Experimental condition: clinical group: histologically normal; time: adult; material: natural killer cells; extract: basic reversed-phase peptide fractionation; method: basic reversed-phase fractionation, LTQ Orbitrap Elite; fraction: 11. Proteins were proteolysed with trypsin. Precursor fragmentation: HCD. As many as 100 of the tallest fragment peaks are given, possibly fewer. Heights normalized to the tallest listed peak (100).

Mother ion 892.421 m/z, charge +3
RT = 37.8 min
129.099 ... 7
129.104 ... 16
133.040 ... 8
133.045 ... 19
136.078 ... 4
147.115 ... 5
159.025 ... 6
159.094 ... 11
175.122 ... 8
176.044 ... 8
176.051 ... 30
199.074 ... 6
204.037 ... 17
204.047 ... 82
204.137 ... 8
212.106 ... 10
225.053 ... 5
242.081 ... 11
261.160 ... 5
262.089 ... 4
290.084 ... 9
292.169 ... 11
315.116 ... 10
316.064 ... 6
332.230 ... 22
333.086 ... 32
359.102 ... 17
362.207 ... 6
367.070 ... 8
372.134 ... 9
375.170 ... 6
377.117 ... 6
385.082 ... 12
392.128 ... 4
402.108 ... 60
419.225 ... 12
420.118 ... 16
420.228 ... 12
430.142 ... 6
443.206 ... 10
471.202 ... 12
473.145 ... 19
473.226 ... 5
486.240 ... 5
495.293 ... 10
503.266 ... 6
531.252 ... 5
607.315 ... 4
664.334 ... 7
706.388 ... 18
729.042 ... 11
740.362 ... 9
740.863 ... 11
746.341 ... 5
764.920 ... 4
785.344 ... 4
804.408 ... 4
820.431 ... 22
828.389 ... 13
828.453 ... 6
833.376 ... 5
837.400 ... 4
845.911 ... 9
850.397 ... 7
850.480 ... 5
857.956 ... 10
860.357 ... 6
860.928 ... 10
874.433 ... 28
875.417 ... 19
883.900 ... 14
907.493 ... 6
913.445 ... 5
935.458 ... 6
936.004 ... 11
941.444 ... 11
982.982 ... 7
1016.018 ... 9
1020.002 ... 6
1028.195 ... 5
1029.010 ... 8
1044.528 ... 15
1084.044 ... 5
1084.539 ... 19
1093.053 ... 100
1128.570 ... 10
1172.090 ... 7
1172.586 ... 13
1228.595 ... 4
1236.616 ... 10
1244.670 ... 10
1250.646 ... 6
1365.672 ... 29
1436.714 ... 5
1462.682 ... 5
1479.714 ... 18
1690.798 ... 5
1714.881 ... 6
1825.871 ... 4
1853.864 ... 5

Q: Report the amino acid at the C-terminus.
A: K, that is, lysine.

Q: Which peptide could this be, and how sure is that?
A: [Carbamyl]-C[Carbamidomethyl]ESAPGC[Carbamidomethyl]GVWQRPVIDNPNYKGK
Probability: 99%

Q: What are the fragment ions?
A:
1093.053,y19^2
204.047,b1
402.108,b3-H2O
333.086,b2
176.051,a1
820.431,y7
332.230,y3
1084.539,y19-NH3^2
473.145,b4-H2O
706.388,y6
420.118,b3
1044.528,y18^2
1172.586,y21^2 isotope
471.202,int(PGC[Carbamidomethyl]GV)
159.094,imm W
936.004,y16^2
857.956,y14^2
495.293,y4
1244.670,y11
1128.570,y20^2
1236.616,y22^2
372.134,int(PGC[Carbamidomethyl]G)
1016.018,y17^2
204.137,y2
1172.090,y21^2
935.458,y8
907.493,y15^2
375.170,int(PNY)
503.266,int(PNYK)
1084.044,y19-H2O^2
147.115,y1
392.128,a3
136.078,imm Y
764.920,y13^2

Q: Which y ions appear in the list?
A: y1, y2, y3, y4, y6, y7, y8, y11, y13, y14, y15, y16, y17, y18, y19, y20, y21 and y22.